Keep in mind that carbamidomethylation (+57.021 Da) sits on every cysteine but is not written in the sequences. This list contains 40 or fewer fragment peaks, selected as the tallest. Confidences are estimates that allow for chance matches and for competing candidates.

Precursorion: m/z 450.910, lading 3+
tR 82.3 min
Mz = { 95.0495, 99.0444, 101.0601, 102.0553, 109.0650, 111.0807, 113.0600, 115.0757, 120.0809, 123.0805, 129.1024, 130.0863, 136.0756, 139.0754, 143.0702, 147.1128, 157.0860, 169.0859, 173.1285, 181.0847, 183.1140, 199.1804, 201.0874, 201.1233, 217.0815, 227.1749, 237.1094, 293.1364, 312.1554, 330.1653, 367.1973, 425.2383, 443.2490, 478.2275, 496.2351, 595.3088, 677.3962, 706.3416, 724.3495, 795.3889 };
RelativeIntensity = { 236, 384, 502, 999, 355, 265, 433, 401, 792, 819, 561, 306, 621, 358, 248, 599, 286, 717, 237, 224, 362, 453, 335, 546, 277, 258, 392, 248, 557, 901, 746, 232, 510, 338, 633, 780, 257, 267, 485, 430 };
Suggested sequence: LSELLAEVEGYK (very strong, 99%)
Theoretical neutral mass: 1349.7078 Da; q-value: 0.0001; Measured neutral mass: 1349.708 Da
Labelled peaks:
102.0553  Imm-E
129.1024  y(1)-H2O
130.0863  y(1)-NH3
136.0756  Imm-Y
147.1128  y(1)
173.1285  a(2)
183.1140  b(2)-H2O
199.1804  internal LL-CO
201.0874  internal AE
201.1233  b(2)
217.0815  internal SE
227.1749  internal LL
312.1554  b(3)-H2O
330.1653  b(3)
367.1973  y(3)
425.2383  b(4)-H2O
443.2490  b(4)
478.2275  y(4)-H2O
496.2351  y(4)
595.3088  y(5)
706.3416  y(6)-H2O
724.3495  y(6)
795.3889  y(7)

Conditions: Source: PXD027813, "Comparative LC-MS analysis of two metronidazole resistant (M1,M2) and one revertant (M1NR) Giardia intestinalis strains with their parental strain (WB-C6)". The biological material was derived from Giardia lamblia ATCC 50803. Proteomic comparison of two UV-mutagenesis-derived, in vitro selected metronidazole-resistant Giardia intestinalis lines (M1, M2) and a spontaneous sensitive revertant (M1NR) with their parental line WB-C6, to find changes underlying metronidazole resistance. Four replicates per line were grown without metronidazole; M1 was also grown with 20 µM metronidazole. The sample: material: trophozoite cells; medium: TYI-S-33; strain: WB-C6; genotype: parental, metronidazole sensitive. Protease: trypsin. These are HCD spectra acquired on Q Exactive Plus.